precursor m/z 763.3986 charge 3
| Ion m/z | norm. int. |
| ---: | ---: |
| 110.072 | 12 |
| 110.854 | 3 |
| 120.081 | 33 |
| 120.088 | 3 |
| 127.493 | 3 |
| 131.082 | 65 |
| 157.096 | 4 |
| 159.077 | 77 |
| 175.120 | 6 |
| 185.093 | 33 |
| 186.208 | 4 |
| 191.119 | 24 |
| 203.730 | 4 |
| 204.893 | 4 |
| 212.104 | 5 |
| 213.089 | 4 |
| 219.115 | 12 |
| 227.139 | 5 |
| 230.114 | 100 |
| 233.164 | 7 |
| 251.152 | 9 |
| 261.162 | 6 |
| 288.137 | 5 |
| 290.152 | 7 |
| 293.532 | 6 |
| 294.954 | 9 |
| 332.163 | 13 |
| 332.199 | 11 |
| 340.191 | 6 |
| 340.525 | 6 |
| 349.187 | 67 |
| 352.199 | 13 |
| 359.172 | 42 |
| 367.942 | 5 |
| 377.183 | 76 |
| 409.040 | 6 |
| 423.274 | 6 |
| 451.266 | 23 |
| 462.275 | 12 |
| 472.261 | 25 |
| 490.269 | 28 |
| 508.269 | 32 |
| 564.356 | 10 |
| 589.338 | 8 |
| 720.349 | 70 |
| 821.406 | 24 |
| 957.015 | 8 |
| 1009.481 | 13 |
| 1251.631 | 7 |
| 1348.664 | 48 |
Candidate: SAAFIVTLHPLQ[+0.9840]STTPDFWR
Probability: 98%
Other possibilities: none
Modified residues: deamidation on Q12; Chemical formula: C107H158N26O30; Error: +4.5 ppm; Bonds covered: 11 of 19; Protein: Receptor-type tyrosine-protein phosphatase U (PTPRU, Q92729); Species: Homo sapiens; Measured neutral mass: 2287.174 Da
Annotated peaks: y(1) +R = 175.120, y(3) +FW = 508.269, y(5) +PD = 720.349, y(6) +T = 821.406, y(8) +ST = 1009.481, y(11) +PLQ[+0.9840] = 1348.664, b(2) +SA = 159.077, b(3) +A = 230.114, b(4) +F = 377.183, b(5) +I = 490.269, b(6) +V = 589.338, b(3)-H2O = 212.104, b(4)-H2O = 359.172, b(5)-H2O = 472.261, a(2) = 131.082, a(4) = 349.187, a(5) = 462.275, internal PD-CO = 185.093, internal AF-CO = 191.119, internal PD = 213.089, internal AF = 219.115, internal FI-CO = 233.164, internal LH = 251.152, internal FI = 261.162, internal AAF = 290.152, internal AFI = 332.199, internal PLQ[+0.9840] = 340.191, internal TLH = 352.199, internal VTLH = 451.266, imm H = 110.072, imm F = 120.081

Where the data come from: Taxon: Homo sapiens. Digested with trypsin. Peptides were fragmented with HCD.